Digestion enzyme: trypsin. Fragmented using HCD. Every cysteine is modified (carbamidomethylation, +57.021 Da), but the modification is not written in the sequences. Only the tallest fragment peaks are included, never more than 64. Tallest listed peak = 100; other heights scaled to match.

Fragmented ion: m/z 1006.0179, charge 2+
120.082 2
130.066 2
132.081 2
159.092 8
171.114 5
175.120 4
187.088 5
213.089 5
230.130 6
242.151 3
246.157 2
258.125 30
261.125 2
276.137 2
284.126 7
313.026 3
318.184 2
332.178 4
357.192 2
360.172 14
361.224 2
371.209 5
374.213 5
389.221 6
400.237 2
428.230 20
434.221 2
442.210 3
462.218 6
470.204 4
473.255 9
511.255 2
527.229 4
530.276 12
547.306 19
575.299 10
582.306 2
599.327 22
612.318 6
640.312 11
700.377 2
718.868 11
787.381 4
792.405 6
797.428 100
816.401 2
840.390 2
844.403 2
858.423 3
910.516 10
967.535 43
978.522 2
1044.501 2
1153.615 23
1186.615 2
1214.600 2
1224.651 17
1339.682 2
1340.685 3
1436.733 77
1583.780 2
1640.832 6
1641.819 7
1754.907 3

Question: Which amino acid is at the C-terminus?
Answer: R = arginine.

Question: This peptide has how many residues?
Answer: A total of 18 residues.

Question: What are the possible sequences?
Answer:
1. AWLGFPDAWGLPTPQQAR: 0.99

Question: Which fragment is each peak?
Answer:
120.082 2 F immonium
130.066 2 none
132.081 2 none
159.092 8 W immonium
171.114 5 int. LG
175.120 4 y1
187.088 5 none
213.089 5 int. PD
230.130 6 a2
242.151 3 none
246.157 2 y2
258.125 30 b2
261.125 2 none
276.137 2 none
284.126 7 int. PDA
313.026 3 none
318.184 2 int. LGF
332.178 4 none
357.192 2 y3-NH3
360.172 14 none
361.224 2 none
371.209 5 b3
374.213 5 y3
389.221 6 none
400.237 2 a4
428.230 20 b4
434.221 2 none
442.210 3 none
462.218 6 none
470.204 4 int. PDAW
473.255 9 none
511.255 2 none
527.229 4 int. PDAWG
530.276 12 none
547.306 19 a5
575.299 10 b5
582.306 2 y5-NH3
599.327 22 y5
612.318 6 none
640.312 11 int. PDAWGL
700.377 2 y6
718.868 11 y13++
787.381 4 b7
792.405 6 y14++
797.428 100 y7
816.401 2 none
840.390 2 none
844.403 2 none
858.423 3 b8
910.516 10 y8
967.535 43 y9
978.522 2 none
1044.501 2 b9
1153.615 23 y10
1186.615 2 a11
1214.600 2 b11
1224.651 17 y11
1339.682 2 y12
1340.685 3 y12 isotope
1436.733 77 y13
1583.780 2 none
1640.832 6 y15
1641.819 7 none
1754.907 3 none

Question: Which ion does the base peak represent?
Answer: The identity of the m/z 797.428 peak is y7: the last 7 residues (PTPQQAR), charge 1+.

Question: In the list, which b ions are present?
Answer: b2, b3, b4, b5, b7, b8, b9 and b11.

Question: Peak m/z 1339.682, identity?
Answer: The identity of the m/z 1339.682 peak is y12: the last 12 residues (DAWGLPTPQQAR), charge 1+.